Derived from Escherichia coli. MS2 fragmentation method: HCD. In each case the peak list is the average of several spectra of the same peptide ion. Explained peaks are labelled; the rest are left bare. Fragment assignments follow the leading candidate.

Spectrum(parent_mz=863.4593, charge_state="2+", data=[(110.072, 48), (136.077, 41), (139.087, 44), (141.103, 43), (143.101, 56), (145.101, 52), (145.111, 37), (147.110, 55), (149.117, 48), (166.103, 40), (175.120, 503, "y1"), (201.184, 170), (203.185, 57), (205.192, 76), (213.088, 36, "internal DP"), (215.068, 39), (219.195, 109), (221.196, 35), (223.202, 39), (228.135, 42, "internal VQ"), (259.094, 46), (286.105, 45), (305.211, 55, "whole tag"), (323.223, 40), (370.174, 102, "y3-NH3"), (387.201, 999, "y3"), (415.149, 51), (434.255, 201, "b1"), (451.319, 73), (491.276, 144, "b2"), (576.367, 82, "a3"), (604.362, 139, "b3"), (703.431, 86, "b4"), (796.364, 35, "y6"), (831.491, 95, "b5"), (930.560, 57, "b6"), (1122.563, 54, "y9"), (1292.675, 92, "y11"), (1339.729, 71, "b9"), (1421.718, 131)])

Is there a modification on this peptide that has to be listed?
Yes, the following: an iTRAQ 8-plex tag on the N-terminus.

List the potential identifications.
[iTRAQ8plex]-EGIVQVFFDPDR
Posterior probability: 99%

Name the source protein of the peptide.
Aspartate--tRNA ligase (aspS, P21889), residues 42 to 53.